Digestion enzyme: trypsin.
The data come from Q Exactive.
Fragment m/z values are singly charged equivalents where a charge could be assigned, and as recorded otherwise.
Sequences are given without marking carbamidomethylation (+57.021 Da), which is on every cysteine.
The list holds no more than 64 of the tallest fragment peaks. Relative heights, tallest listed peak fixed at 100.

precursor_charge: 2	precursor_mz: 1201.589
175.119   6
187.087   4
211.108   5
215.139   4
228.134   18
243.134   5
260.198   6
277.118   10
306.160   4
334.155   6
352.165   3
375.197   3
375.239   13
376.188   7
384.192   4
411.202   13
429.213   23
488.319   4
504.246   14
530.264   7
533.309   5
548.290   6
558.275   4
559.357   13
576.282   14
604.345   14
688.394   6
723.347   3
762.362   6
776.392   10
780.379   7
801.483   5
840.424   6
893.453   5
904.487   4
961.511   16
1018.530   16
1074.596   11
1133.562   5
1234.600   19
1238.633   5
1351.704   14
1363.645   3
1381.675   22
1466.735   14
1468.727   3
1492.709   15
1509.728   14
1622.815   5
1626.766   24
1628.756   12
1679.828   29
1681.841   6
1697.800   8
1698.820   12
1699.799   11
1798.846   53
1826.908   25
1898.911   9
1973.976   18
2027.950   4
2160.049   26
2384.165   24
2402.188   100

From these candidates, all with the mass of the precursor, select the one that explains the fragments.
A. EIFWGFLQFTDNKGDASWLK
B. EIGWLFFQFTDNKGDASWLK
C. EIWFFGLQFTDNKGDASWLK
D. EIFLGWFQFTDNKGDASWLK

Choice C (EIWFFGLQFTDNKGDASWLK). b and y ions with a match: 19 for A, 15 for B, 23 for C and 15 for D.

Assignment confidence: 99%
Marked peaks:
mz,ion
260.198,y2
533.309,y4
604.345,y5
776.392,y7
904.487,y8
1018.530,y9
1133.562,y10
1234.600,y11
1381.675,y12
1509.728,y13
1622.815,y14
1679.828,y15
840.424,y15^2
1826.908,y16
1973.976,y17
2160.049,y18
243.134,b2
429.213,b3
576.282,b4
723.347,b5
780.379,b6
893.453,b7
1798.846,b15
1492.709,y13-NH3
411.202,b3-H2O
558.275,b4-H2O
762.362,b6-H2O
215.139,a2
548.290,a4
2402.188,prec
306.160,internal WF-CO
334.155,internal WF
352.165,internal FFG